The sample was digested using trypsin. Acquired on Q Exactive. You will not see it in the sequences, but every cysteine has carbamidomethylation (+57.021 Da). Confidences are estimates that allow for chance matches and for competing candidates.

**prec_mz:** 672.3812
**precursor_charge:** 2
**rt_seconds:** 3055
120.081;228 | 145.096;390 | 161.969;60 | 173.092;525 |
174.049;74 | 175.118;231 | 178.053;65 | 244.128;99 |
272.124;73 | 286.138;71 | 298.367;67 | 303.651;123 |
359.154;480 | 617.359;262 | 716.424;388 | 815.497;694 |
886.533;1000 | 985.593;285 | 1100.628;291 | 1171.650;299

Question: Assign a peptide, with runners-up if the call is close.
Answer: TAADVAVVSELLR
Estimated confidence: 0.99

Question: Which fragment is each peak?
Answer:
m/z 145.096: a2
m/z 173.092: b2
m/z 175.118: y1
m/z 244.128: b3
m/z 286.138: ADV internal
m/z 359.154: b4
m/z 617.359: y5
m/z 716.424: y6
m/z 815.497: y7
m/z 886.533: y8
m/z 985.593: y9
m/z 1100.628: y10
m/z 1171.650: y11

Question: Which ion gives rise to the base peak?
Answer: The ion at m/z 886.533 is y8, corresponding to the last 8 residues (AVVSELLR), charge 1+.